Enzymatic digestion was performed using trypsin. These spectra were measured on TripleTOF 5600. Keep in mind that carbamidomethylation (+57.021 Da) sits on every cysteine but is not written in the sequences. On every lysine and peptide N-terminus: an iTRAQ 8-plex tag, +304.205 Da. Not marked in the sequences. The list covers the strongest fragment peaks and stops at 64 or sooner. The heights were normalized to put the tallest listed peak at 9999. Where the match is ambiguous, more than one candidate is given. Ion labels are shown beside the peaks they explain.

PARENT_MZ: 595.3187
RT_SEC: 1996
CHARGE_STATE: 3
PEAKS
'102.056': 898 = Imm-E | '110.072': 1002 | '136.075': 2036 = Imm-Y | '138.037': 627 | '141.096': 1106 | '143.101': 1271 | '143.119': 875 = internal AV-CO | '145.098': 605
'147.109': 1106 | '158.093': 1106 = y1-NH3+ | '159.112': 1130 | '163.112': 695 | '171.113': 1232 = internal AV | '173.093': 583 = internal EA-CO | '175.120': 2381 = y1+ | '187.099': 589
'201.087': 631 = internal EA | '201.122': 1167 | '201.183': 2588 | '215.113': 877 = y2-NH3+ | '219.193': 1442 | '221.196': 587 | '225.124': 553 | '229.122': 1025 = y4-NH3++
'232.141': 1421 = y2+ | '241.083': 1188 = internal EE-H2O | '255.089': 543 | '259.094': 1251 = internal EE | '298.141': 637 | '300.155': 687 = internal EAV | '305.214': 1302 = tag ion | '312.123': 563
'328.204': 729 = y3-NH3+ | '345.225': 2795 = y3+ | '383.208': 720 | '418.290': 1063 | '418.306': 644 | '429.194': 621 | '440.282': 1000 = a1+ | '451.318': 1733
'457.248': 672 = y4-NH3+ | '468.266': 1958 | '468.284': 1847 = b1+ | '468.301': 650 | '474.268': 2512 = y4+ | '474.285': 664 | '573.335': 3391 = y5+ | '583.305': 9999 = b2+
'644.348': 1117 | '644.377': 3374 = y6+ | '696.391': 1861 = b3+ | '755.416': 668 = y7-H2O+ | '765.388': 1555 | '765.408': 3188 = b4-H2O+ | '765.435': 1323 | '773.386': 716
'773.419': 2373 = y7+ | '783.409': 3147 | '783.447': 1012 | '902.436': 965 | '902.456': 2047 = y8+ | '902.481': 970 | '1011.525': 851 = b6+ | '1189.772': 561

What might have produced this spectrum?
YDLSVEEAVELGR
Confidence: confident

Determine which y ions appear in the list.
y1, y2, y3, y4, y5, y6, y7 and y8.

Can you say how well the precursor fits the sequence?
Using the theoretical m/z of 595.3175, one obtains an error of +2.0 ppm.

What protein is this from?
proteasome endopeptidase complex (Ahy_A08g041240, A0A445C227), residues 1022 to 1034 (shared; other genes: 1).

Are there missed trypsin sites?
No, none.